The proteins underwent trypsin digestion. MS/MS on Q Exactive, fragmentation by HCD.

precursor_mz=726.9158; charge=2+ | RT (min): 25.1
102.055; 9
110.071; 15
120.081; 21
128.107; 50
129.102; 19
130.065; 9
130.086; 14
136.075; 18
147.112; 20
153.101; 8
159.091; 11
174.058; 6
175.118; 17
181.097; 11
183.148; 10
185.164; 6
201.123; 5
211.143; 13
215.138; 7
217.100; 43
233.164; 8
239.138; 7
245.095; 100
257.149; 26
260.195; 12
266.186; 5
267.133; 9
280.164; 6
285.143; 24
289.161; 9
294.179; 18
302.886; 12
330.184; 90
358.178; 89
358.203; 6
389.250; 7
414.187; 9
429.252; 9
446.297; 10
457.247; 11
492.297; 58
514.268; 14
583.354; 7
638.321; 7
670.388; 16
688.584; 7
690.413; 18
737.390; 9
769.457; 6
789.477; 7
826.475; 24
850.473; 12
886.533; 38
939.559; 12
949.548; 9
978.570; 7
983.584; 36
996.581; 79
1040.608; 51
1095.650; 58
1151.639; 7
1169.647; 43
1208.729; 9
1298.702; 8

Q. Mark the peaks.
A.
- y1 +K, 147.112
- y2 +L, 260.195
- y4 +SV, 446.297
- y5 +H, 583.354
- y6 +S, 670.388
- y7 +V, 769.457
- y8 +G, 826.475
- y9 +L, 939.559
- y10 +G, 996.581
- y11 +V, 1095.650
- y12 +L, 1208.729
- b1 +[+26.0157]-M[+15.9949], 174.058
- b2 +A, 245.095
- b3 +L, 358.178
- b4 +V, 457.247
- b5 +G, 514.268
- y1-H2O, 129.102
- y1-NH3, 130.086
- y10-H2O, 978.570
- b2-CH4SO, 181.097
- b3-CH4SO, 294.179
- a2, 217.100
- a3, 330.184
- a4, 429.252
- imm(H), 110.071

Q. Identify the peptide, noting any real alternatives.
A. [+26.0157]-M[+15.9949]ALVGLGVSHSVLK
P(correct): 90%

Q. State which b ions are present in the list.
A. b1, b2, b3, b4 and b5.

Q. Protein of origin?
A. Cytochrome b-c1 complex subunit 2, mitochondrial (Uqcrc2, Q9DB77), residues 218 to 231.